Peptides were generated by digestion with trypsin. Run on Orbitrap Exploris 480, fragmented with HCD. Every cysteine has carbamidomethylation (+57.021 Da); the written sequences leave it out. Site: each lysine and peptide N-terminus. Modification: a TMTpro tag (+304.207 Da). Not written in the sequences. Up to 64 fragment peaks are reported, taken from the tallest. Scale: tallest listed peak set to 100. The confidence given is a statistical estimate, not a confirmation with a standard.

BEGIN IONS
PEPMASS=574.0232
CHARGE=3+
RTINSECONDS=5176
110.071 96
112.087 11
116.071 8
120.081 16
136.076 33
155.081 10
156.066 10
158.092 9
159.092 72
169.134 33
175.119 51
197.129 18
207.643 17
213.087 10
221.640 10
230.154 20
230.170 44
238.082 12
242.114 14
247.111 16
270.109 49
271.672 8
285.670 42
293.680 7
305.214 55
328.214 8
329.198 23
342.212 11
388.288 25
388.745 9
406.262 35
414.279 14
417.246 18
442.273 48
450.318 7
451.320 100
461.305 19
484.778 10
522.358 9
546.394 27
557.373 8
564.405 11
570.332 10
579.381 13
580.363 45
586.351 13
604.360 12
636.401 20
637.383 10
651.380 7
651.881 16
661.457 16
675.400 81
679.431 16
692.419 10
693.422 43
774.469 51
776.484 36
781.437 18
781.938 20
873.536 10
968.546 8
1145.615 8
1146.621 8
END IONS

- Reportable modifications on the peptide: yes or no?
  Negative.

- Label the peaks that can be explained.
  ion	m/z
y1	451.32
y2	580.36
y3	679.43
y4	776.48
y4++	388.75
b1	406.26
b3	604.36
b4	675.40
b5	774.47
b6	873.54
b3-H2O	586.35
tag ion	305.21

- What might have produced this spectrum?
  TPTAVVAPVEK, very strong, 99%